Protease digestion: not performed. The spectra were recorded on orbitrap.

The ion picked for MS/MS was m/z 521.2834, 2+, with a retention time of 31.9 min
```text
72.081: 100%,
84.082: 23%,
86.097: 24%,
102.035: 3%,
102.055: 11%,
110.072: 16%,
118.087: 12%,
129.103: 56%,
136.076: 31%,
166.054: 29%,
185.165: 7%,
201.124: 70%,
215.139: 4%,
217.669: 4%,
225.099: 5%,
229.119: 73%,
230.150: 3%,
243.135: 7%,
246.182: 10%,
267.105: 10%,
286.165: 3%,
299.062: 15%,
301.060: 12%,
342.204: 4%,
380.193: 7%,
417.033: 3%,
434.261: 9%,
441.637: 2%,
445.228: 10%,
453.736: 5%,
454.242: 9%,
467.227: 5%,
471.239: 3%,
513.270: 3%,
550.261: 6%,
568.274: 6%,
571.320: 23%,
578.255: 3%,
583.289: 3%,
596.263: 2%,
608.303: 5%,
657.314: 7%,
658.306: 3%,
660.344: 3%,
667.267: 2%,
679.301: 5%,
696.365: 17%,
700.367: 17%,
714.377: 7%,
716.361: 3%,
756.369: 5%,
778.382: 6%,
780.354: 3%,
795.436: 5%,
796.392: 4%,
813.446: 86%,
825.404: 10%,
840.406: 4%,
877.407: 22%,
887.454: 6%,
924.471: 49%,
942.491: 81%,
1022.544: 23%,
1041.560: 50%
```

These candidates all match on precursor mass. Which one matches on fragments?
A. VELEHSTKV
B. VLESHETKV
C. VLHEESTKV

A fits best. Match counts for b and y ions: 14 for A, 7 for B and 7 for C.

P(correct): 0.99
Fragment ions: Imm-V 72.081; Imm-K-17 84.082; Imm-L/I 86.097; Imm-E 102.055; Imm-H 110.072; y_1 118.087; a_2 201.124; internal EL-28 215.139; internal HS 225.099; b_2 229.119; internal TK 230.150; internal EL 243.135; y_2 246.182; y_5^2 286.165; b_3 342.204; internal LEH 380.193; y_4 434.261; b_8-18^2 453.736; internal HSTK 454.242; internal LEHS 467.227; b_4 471.239; y_5 571.320; b_5 608.303; y_6 700.367; b_7-18 778.382; y_7-18 795.436; b_7 796.392; y_7 813.446; b_8 924.471; y_8 942.491; precursor 1041.560